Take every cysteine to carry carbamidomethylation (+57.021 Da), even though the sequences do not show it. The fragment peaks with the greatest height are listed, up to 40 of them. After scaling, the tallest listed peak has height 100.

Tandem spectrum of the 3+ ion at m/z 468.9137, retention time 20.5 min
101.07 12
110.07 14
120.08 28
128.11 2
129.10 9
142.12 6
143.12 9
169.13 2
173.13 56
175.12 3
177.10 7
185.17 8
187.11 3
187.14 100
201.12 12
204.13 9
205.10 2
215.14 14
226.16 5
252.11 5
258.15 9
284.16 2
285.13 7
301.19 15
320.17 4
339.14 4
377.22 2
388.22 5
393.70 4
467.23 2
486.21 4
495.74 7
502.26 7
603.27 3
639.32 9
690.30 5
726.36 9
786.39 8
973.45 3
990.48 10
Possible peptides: unknown

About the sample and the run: Sample from Mus musculus. Protein digestion was performed with trypsin. Instrument and fragmentation method: Q Exactive HF, HCD.